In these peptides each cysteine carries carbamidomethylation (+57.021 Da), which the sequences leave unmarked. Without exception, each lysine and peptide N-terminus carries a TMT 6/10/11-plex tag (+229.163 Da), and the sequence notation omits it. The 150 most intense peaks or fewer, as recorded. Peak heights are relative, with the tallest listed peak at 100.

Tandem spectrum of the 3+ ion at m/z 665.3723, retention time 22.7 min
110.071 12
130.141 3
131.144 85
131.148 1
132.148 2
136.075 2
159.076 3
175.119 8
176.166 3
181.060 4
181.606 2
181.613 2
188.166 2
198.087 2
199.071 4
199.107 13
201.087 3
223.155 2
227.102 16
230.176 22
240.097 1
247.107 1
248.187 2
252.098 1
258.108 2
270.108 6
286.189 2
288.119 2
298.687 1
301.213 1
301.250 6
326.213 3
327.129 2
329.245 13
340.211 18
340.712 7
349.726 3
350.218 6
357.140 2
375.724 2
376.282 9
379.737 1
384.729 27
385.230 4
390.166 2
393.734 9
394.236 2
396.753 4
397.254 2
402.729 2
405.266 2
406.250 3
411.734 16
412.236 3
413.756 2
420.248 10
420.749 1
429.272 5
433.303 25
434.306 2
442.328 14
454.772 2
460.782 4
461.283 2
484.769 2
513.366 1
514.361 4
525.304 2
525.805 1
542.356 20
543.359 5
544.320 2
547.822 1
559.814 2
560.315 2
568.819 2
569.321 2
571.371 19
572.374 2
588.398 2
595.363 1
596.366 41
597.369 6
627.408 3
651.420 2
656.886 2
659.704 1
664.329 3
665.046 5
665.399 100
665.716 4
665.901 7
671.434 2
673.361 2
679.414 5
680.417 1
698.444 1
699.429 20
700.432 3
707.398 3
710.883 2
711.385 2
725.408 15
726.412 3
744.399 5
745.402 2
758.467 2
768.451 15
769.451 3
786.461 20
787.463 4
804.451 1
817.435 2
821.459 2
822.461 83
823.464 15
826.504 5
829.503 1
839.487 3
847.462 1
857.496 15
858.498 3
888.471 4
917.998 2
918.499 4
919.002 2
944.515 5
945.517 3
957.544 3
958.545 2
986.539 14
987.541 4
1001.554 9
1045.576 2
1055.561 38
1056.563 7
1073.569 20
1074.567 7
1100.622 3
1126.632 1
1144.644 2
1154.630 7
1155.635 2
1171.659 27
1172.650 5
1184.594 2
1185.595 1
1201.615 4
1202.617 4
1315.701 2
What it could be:
#1 VLEQSAESVPEYGK | near certain
Chemical formula: C83[13C]8H146N18[15N]2O29
Calculated monoisotopic mass: 1993.0774 Da
Precursor error: +8.9 ppm
Source protein: PhoH-like protein (ybeZ, P0A9K5)
Residues: 94-107
Neutral mass: 1993.095 Da
Stretches of unproven order: none
Fragment annotation:
- 130.141: tag reporter
- 131.144: tag reporter
- 131.148: tag reporter
- 132.148: tag reporter 13C
- 136.075: immonium Y
- 159.076: internal-SA
- 199.107: internal-PE-CO
- 201.087: internal-AE
- 227.102: internal-PE
- 240.097: internal-EQ-H2O
- 258.108: internal-EQ
- 270.108: internal-SAE-H2O
- 288.119: internal-SAE
- 298.687: y3++
- 301.250: a1
- 329.245: b1
- 376.282: y1
- 390.166: internal-PEY
- 402.729: y5-H2O++
- 411.734: y5++
- 412.236: y5++ 13C
- 433.303: y2
- 434.306: y2 13C
- 442.328: b2
- 571.371: b3
- 572.374: b3 13C
- 596.366: y3
- 597.369: y3 13C
- 659.704: prec-NH3+++
- 671.434: a4
- 699.429: b4
- 700.432: b4 13C
- 707.398: y4-H2O
- 725.408: y4
- 726.412: y4 13C
- 758.467: a5
- 768.451: b5-H2O
- 769.451: b5-H2O 13C
- 786.461: b5
- 787.463: b5 13C
- 804.451: y5-H2O
- 822.461: y5
- 823.464: y5 13C
- 829.503: a6
- 839.487: b6-H2O
- 857.496: b6
- 858.498: b6 13C
- 958.545: a7
- 986.539: b7
- 987.541: b7 13C
- 1045.576: a8
- 1055.561: b8-H2O
- 1056.563: b8-H2O 13C
- 1073.569: b8
- 1074.567: b8 13C
- 1154.630: b9-H2O
- 1155.635: b9-H2O 13C

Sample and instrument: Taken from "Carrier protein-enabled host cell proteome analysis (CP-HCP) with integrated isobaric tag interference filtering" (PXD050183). Organism(s): Escherichia coli. DH5-alpha E. coli grown in LB, lysed, trypsin-digested, TMT-labelled and multiplexed with varying carrier proteome and BSA; analysed on Orbitrap Fusion by data-dependent MS2 or SPS-MS3 with real-time search. The sample: strain: DH5-alpha; material: cell lysate digest; medium: LB broth. Proteins were digested with trypsin. The mass spectrometer used was Orbitrap Fusion, with HCD as the fragmentation method.